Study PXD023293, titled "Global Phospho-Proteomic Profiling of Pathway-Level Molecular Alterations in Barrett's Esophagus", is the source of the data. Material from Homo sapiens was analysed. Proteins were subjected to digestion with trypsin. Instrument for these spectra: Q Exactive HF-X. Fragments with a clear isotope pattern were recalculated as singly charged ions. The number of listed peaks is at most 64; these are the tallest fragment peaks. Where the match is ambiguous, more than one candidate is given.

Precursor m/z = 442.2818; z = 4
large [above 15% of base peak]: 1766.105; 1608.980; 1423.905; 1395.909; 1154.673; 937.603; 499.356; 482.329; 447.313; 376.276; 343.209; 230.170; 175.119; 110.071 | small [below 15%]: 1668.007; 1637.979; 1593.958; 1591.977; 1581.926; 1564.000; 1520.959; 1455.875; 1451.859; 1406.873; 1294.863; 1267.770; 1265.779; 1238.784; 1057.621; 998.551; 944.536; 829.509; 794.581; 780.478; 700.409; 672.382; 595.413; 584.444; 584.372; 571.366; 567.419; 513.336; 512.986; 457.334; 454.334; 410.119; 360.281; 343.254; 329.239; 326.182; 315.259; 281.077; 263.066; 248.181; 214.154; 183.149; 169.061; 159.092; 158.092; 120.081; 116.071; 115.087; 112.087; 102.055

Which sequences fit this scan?
1. [TMT6plex]-LRLPLDK[TMT6plex]EPAR (prob. 0.99)

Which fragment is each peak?
1766.11 is p | 1154.67 is y8 | 937.60 is b6 | 230.17 is cleaved tag | 499.36 is b2 | 175.12 is y1 | 343.21 is y3 | 482.33 is b2-NH3 | 1395.91 is a8 | 1423.91 is b8 | 829.51 is y5 | 595.41 is b3-NH3 | 944.54 is y6 | 1057.62 is y7 | 343.25 is b1 | 1294.86 is b7 | 1520.96 is b9 | 584.44 is a3 | 1406.87 is b8-NH3 | 326.18 is y3-NH3 | 112.09 is immonium R-NH3 | 102.06 is immonium E | 158.09 is y1-NH3 | 315.26 is a1

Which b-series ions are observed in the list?
b1, b2, b6, b7, b8 and b9.

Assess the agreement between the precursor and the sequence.
By calculation the m/z is 442.2818, which means an error of +0.1 ppm.

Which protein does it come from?
Plectin (PLEC, Q15149), residues 1144 to 1154.

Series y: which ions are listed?
y1, y3, y5, y6, y7 and y8.